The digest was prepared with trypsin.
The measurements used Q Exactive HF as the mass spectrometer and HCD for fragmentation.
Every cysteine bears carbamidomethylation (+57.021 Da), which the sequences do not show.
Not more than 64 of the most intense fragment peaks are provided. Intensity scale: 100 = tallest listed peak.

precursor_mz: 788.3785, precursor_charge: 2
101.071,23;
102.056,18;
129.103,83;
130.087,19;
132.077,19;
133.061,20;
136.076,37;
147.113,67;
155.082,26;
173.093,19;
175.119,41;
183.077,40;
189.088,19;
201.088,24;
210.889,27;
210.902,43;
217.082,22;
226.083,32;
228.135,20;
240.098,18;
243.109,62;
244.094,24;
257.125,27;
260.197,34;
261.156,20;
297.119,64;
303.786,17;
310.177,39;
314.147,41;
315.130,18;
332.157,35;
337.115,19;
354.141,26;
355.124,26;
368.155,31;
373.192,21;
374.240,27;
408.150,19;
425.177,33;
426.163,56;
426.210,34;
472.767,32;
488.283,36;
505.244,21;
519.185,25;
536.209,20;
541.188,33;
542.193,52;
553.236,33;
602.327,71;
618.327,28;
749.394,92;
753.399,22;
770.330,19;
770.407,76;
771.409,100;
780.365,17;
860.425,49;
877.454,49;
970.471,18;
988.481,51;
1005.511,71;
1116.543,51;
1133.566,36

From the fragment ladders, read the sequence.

A neutral mass of 1574.742 Da follows from the precursor at m/z 788.3785 with charge 2+.

y ladder, starting at 19.018 for water plus a proton, read from the C-terminus:
y1 147.113: +128.095 = K
y2 260.197: +113.084 = L/I
y3 374.240: +114.043 = N
y4 488.283: +114.043 = N
y5 602.327: +114.044 = N
y6 749.394: +147.067 = F
y7 877.454: +128.060 = Q
y8 1005.511: +128.057 = Q
y9 1133.566: +128.055 = Q
Mass difference, last y ion to MH+: 442.18 = an unread stretch

b series, reading in from the N-terminus, initial value a proton (1.007):
b2 201.088: +200.081 = a gap (could be A + E, in either order)
b3 315.130: +114.042 = N

Joining the ladders at b 315.130 and y 1133.566: 128.06 = Q

These singly charged ions give only part of the sequence: [gap 200.081]NQQQQFNNNLK. Any L could be I.

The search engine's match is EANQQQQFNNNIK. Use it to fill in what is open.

EA accounts for the 200.081 gap (calc. 200.080).
Whole peptide: calculated 1574.744 Da, measured 1574.742.

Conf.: 99%
Ion assignments:
ion	m/z
y1	147.11
y2	260.20
y3	374.24
y4	488.28
y5	602.33
y6	749.39
y7	877.45
y8	1005.51
y9	1133.57
b2	201.09
b3	315.13
y1-H2O	129.10
y1-NH3	130.09
y7-NH3	860.43
y8-NH3	988.48
y9-NH3	1116.54
b2-H2O	183.08
b3-H2O	297.12
b4-H2O	425.18
b4-NH3	426.16
b5-H2O	553.24
a1	102.06
a2	173.09
int(NI)	228.14
int(NQ)	243.11
int(QQ)	257.13
int(ANQ)	314.15
imm(Q)	101.07